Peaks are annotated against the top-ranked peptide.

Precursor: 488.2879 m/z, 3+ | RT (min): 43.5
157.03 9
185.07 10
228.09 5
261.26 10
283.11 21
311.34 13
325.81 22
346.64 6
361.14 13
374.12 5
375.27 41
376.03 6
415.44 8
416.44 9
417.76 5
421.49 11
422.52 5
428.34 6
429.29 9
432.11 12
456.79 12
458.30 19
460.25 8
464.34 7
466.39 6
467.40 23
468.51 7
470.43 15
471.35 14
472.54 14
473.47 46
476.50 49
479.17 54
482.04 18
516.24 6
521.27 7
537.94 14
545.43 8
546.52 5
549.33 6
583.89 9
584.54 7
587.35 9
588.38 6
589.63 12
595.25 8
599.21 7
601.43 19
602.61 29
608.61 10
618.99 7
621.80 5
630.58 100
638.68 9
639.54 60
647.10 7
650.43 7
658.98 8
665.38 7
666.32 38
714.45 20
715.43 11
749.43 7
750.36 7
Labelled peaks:
mz,ion
601.43,y5
714.45,y6
647.10,y10++
521.27,b4
261.26,b4++
650.43,b5
325.81,b5++
749.43,b6
375.27,b6++
545.43,b9++
602.61,b10++
658.98,b11++
715.43,y6 isotope
Suggested sequence: GIRH(+57.02)EVININLK (low) / (+57.02)-GIRHEVININLK (very low) / GIRHE(+57.02)VININLK (very low)

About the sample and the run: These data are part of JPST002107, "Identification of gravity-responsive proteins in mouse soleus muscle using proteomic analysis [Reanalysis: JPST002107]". Source organism: Mus musculus. Protein cleavage by trypsin. Recorded with CID fragmentation (instrument: LTQ Orbitrap Elite). Fragment m/z values are accurate only to about 0.5.